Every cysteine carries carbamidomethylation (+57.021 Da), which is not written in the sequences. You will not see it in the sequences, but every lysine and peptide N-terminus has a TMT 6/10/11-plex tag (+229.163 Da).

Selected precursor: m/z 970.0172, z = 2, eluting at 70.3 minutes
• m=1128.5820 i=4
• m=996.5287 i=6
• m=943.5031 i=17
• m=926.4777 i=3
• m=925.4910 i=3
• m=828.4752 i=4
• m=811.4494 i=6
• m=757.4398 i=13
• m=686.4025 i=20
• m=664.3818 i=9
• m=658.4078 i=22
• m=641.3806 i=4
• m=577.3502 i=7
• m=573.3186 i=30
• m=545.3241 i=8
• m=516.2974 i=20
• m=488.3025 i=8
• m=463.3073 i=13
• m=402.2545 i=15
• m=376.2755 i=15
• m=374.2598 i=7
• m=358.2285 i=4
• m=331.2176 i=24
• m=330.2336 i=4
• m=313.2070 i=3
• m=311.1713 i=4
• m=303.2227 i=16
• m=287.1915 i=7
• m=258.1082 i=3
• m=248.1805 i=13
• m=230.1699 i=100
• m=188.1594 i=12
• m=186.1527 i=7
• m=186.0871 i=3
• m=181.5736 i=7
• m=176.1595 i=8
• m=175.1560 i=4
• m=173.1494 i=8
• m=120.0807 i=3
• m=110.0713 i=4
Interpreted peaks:
376.28,y1
463.31,y2
577.35,y3
664.38,y4
811.45,y5
925.49,y6
996.53,y7
331.22,b1
402.25,b2
516.30,b3
573.32,b4
686.40,b5
757.44,b6
828.48,b7
943.50,b8
1128.58,b10
926.48,b8-NH3
303.22,a1
374.26,a2
488.30,a3
545.32,a4
658.41,a5
186.09,internal AN
258.11,internal AAD
120.08,immonium F
230.17,intact tag
Top hit: TANGLAADANFSNSK, probability 0.99
Elemental formula: C77[13C]8H137N21[15N]2O28
Precursor error: -0.7 ppm
Explained intensity: 81%
Bond coverage: 14 of 14
Order not shown by the fragments: none

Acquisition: Organism: Mus musculus. The study asks how loss of the kinases NDR1 and NDR2 in neurons affects brain proteostasis, endocytosis and autophagy. Hippocampi from five neuron-specific Ndr1/2 double knockout mice and five control littermates at postnatal day 20 were TMT 10-plex labelled and analysed for total proteome and phosphoproteome. Only two runs are deposited: one high-pH fraction of the total proteome acquired with two fragmentation methods. The sample: strain: C57BL/6J background; material: hippocampus; time: postnatal day 20; extract: total proteome (phospho-enrichment flow-through), high-pH reversed-phase fraction; tmt mix: 5 control and 5 Ndr1/2 double knockout hippocampi; fraction: high-pH fraction 4. Peptides were generated by digestion with trypsin. Note that the data were acquired on Orbitrap Eclipse with HCD fragmentation.